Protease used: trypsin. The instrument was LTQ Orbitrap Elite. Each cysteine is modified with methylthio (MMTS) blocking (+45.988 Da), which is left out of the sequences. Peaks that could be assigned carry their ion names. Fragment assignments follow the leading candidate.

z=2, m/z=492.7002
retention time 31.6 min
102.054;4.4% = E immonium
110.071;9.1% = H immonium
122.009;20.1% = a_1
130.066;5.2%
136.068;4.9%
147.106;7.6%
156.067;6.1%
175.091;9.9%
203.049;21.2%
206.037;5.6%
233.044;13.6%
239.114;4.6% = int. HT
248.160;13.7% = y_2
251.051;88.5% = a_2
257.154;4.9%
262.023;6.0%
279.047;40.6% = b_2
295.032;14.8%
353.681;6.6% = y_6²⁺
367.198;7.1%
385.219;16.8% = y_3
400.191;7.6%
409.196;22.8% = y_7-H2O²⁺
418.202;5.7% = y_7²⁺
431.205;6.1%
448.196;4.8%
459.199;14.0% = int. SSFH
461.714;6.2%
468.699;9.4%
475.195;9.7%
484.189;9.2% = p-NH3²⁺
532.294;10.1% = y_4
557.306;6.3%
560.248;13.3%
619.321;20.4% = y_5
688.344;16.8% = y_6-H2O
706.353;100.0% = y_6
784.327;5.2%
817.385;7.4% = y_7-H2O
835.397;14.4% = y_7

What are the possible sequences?
#1 CESSFHTK, probability 99%

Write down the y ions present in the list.
y2, y3, y4, y5, y6 and y7.

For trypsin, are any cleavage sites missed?
No, none.